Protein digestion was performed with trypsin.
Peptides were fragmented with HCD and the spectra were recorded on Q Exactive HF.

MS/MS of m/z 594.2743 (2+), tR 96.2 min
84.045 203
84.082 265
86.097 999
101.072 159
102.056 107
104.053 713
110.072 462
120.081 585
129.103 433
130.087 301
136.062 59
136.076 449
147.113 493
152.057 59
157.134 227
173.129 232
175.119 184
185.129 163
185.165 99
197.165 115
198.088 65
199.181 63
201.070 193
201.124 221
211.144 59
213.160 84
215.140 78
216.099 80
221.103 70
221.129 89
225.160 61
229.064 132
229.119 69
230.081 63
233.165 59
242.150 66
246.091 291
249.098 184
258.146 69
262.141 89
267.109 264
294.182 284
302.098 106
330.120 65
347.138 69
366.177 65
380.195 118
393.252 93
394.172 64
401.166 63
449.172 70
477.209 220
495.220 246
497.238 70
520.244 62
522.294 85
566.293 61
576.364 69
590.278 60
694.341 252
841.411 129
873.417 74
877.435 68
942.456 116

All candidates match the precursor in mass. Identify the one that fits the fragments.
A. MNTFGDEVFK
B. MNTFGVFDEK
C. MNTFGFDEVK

A, peptide MNTFGDEVFK.

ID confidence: 0.99
Peaks accounted for: 84.045 [immonium E-H2O], 84.082 [immonium K-NH3], 102.056 [immonium E], 104.053 [immonium M], 120.081 [immonium F], 129.103 [y1-H2O+], 130.087 [y1-NH3+], 147.113 [y1+], 229.064 [b2-NH3+], 246.091 [b2+], 294.182 [y2+], 302.098 [int(GDE)], 347.138 [b3+], 393.252 [y3+], 401.166 [int(GDEV)], 520.244 [y9-NH3++], 522.294 [y4+], 694.341 [y6+], 841.411 [y7+], 942.456 [y8+]